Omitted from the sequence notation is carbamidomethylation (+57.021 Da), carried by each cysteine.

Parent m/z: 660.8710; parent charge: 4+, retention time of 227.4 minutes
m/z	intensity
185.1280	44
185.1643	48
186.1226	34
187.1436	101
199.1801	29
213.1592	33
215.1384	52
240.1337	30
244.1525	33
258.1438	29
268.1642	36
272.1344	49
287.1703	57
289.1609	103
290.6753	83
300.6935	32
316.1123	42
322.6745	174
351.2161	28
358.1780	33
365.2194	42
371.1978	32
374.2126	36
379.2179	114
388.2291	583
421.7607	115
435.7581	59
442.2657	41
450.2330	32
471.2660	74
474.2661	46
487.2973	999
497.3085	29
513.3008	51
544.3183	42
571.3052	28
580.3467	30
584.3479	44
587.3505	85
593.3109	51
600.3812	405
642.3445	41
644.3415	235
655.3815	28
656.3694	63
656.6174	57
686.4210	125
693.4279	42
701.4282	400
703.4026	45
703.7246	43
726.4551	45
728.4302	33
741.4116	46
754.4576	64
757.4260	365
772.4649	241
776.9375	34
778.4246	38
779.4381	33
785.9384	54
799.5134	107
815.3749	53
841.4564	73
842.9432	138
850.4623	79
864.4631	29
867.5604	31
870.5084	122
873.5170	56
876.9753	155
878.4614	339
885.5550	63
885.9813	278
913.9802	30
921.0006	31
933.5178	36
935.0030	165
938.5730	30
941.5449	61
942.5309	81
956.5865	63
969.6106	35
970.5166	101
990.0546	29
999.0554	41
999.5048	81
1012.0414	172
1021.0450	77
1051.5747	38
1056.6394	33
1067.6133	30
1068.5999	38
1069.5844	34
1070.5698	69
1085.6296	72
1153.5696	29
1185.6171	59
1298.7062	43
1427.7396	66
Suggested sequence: TGKPLM[+15.9949]IIAEDIEKEALATLVVNR (0.99)
Theoretical neutral mass: 2639.4568 Da; Explained intensity: 81%; Bond coverage: 19 of 23; Precursor neutral mass: 2639.455 Da
Labelled peaks:
  185.1280 internal-IA
  185.1643 internal-LV-CO
  186.1226 internal-GK
  187.1436 internal-TL-CO
  213.1592 internal-LV
  215.1384 internal-TL
  240.1337 internal-EK-H2O
  244.1525 y4²⁺
  258.1438 internal-EK
  272.1344 y2-NH3
  287.1703 b3
  289.1609 y2
  300.6935 y5²⁺
  316.1123 internal-AED
  322.6745 b6²⁺
  351.2161 y6²⁺
  358.1780 internal-PLM[+15.9949]
  374.2126 internal-LM[+15.9949]I
  379.2179 b7²⁺
  388.2291 y3
  435.7581 b8²⁺
  442.2657 internal-KEAL
  487.2973 y4
  497.3085 b5
  580.3467 b6-CH4SO
  584.3479 internal-PLM[+15.9949]II
  593.3109 b11²⁺
  600.3812 y5
  644.3415 b6
  655.3815 internal-PLM[+15.9949]IIA
  656.3694 precursor-H2O⁴⁺
  656.6174 precursor-NH3⁴⁺
  693.4279 b7-CH4SO
  701.4282 y6
  728.4302 y13²⁺
  754.4576 y7-H2O
  757.4260 b7
  772.4649 y7
  776.9375 y14-H2O²⁺
  778.4246 b14²⁺
  785.9384 y14²⁺
  841.4564 y15-H2O²⁺
  842.9432 b15²⁺
  850.4623 y15²⁺
  870.5084 b8
  876.9753 y16-H2O²⁺
  878.4614 b16²⁺
  885.5550 y8
  885.9813 y16²⁺
  933.5178 y17-H2O²⁺
  935.0030 b17²⁺
  938.5730 y9-H2O
  941.5449 b9
  942.5309 y17²⁺
  956.5865 y9
  970.5166 b18²⁺
  990.0546 y18-H2O²⁺
  999.0554 y18²⁺
  1012.0414 b19-H2O²⁺
  1021.0450 b19²⁺
  1067.6133 y10-H2O
  1068.5999 y10-NH3
  1085.6296 y10
  1185.6171 b11
  1298.7062 b12
  1427.7396 b13

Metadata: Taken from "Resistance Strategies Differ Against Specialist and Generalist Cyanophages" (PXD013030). The sample: organism: Synechococcus; treatment: uninfected. The peptides come from proteins digested with trypsin. Acquisition details: instrument Q Exactive, fragmentation HCD.